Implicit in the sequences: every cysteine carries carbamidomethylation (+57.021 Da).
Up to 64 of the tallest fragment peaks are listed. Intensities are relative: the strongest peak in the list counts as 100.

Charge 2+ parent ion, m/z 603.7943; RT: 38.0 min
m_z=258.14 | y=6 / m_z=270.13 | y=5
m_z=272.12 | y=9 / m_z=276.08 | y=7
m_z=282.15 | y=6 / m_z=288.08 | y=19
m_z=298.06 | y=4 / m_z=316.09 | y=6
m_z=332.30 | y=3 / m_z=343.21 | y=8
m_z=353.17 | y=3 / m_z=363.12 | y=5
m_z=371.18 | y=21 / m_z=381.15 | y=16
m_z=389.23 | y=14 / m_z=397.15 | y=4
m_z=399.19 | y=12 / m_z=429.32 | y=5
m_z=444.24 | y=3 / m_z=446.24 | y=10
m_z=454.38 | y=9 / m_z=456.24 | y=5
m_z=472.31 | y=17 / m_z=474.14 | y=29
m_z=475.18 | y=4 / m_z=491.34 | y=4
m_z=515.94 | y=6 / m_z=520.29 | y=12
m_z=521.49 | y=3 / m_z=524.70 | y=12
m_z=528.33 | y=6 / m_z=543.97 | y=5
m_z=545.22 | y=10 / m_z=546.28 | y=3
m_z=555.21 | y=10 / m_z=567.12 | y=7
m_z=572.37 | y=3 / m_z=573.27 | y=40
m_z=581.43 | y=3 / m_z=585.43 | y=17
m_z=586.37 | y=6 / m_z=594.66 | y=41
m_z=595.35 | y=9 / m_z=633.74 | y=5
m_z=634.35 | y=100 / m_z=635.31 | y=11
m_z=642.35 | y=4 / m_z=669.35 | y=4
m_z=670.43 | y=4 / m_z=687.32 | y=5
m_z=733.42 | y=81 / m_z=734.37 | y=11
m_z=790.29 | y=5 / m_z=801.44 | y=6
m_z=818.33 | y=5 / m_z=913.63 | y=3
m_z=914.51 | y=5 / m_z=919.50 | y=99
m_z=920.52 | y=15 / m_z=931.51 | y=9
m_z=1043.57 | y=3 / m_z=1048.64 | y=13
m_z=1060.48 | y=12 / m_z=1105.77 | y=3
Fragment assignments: [(258.14, "y2-H2O"), (270.13, "b3-H2O"), (276.08, "y2"), (288.08, "b3"), (371.18, "y3-H2O"), (389.23, "y3"), (446.24, "a4"), (456.24, "b4-H2O"), (474.14, "b4"), (475.18, "b4 13C"), (520.29, "y4"), (524.70, "y8++"), (555.21, "b5-H2O"), (573.27, "b5"), (594.66, "prec-H2O++"), (634.35, "y5"), (635.31, "y5 13C"), (669.35, "b6-H2O"), (687.32, "b6"), (733.42, "y6"), (734.37, "y6 13C"), (818.33, "b7"), (914.51, "b8-NH3"), (919.50, "y7"), (920.52, "y7 13C"), (931.51, "b8"), (1048.64, "y8"), (1060.48, "b9")]
Top candidate: TGEWVNMIEK
Confidence in the match: 99%
PTMs: none
Theoretical neutral mass: 1205.5751 Da
Error: -0.8 ppm
Cleavages seen: 8 of 9
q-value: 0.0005
Protein: Chaperonin GroEL (groEL, P28598)
Residues: 479-488
Protein's organism: Bacillus subtilis
Neutral mass: 1205.574 Da
Cleavage: one end was not made by the enzyme

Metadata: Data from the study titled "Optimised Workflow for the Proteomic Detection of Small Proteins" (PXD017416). In terms of species, the sample is from Bacillus subtilis subsp. subtilis str. 168. Sample conditions: strain: 168 trp+; material: cells (intracellular proteins); extract: Lys-C digest; method: LTQ Orbitrap Elite, CID. The fragments were produced by CID. Fragment masses are of low resolution, good to about 0.5 m/z.